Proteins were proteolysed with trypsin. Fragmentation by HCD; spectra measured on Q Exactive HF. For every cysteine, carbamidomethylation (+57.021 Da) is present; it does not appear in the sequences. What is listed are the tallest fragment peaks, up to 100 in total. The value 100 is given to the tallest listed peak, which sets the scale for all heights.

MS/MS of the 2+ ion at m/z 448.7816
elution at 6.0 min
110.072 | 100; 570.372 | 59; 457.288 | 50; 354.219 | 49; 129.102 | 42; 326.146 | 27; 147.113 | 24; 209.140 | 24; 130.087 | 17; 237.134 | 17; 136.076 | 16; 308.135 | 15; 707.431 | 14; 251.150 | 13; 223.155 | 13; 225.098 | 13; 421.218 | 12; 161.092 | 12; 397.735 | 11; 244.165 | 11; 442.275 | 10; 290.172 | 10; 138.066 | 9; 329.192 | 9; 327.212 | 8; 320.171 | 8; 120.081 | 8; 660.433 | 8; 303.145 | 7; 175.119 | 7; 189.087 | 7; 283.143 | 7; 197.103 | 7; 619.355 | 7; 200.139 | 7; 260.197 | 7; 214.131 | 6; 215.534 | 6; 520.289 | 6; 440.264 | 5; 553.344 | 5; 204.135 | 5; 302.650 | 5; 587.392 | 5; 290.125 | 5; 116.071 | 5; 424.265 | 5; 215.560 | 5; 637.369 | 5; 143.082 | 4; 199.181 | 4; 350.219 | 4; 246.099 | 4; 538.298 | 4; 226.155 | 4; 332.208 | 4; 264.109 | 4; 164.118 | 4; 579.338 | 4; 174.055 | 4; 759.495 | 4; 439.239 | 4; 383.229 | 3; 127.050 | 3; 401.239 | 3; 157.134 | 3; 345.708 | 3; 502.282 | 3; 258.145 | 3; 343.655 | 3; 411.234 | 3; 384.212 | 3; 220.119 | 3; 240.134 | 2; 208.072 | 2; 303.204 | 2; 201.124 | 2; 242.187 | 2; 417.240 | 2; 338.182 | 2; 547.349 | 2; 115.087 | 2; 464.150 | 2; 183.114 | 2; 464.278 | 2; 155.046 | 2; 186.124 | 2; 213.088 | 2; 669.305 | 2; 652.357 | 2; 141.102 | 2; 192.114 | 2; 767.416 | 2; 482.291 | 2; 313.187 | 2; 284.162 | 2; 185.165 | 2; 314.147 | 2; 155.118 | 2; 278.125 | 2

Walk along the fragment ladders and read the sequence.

The precursor m/z of 448.7816 at charge 2+ translates to a neutral mass of 895.549 Da.

With water plus a proton (19.018) as the starting point, the y ladder from the C-terminus reads:
y1 147.113: +128.095 = K
y2 260.197: +113.084 = L/I
y ion 547.349: +287.152 = a gap (could be M + R, in either order)
y ion 660.433: +113.084 = L/I
y ion 759.495: +99.062 = V
MH+ exceeds the last y ion by 137.06, corresponding to H

From a start of one proton (1.007), the b ions read from the N-terminal end:
b2 237.134: +236.127 = a gap (could be H + V, in either order)
b3 350.219: +113.085 = L/I
b5 538.298: +188.079 = a gap (could be G + M, or S + T, in either order)
b6 637.369: +99.071 = V
The last b ion falls 241.18 short of MH+ minus water, which corresponds to a gap (could be K + L/I, in either order)

Sequence with mass gaps: HVL(188.079 Da)VLK. L = Leu or Ile.

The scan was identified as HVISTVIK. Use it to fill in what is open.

188.079 = ST (calculated 188.080)
Total: 895.549 Da calculated, 895.549 Da from the precursor.

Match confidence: secure, 99%
Fragment assignments: 110.072 is imm. H; 129.102 is y1-18; 130.087 is y1-17; 147.113 is y1; 209.140 is a2; 237.134 is b2; 242.187 is y2-18; 260.197 is y2; 332.208 is b3-18; 350.219 is b3; 401.239 is internal VIST; 440.264 is prec-17^2; 520.289 is b5-18; 538.298 is b5; 547.349 is y5; 619.355 is b6-18; 637.369 is b6; 660.433 is y6; 759.495 is y7